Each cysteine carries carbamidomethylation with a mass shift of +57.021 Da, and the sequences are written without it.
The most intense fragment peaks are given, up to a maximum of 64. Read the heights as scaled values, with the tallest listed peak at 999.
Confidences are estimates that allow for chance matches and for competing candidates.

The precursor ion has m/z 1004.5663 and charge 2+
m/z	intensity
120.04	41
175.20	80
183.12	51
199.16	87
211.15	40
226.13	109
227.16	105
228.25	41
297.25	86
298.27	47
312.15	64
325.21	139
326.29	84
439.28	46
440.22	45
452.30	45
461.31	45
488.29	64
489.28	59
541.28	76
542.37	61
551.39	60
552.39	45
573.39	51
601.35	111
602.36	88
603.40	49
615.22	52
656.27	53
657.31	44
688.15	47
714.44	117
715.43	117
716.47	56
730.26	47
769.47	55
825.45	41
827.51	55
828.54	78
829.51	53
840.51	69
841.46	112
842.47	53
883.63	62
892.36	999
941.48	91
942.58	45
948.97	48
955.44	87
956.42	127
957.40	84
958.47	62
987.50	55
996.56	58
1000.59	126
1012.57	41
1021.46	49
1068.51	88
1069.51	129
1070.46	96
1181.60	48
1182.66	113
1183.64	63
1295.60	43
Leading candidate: LLPGAVYLLIDAIDTQHR - 99%
PTMs: none | Mass error: +1.4 ppm | Share of listed intensity explained: 21% | Precursor neutral mass: 2007.118 Da
Assignments: b7+ at 714.44, b2+ at 227.16, y9+ at 1068.51, y8+ at 955.44, a2+ at 199.16, y1+ at 175.20, y4+ at 541.28, y7+ at 840.51, y2+ at 312.15, b6+ at 551.39, b8+ at 827.51, y6+ at 769.47, y5+ at 656.27, y10+ at 1181.60, b5+ at 452.30, y3+ at 440.22

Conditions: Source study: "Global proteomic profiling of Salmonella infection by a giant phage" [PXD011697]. Conditions of this sample: organism: Salmonella enterica serovar Typhimurium; material: cells; medium: M9CA medium with glucose. Protein digestion was performed with trypsin. Measurements were performed with Orbitrap Fusion Lumos as the instrument. Fragment masses are of low resolution, good to about 0.5 m/z.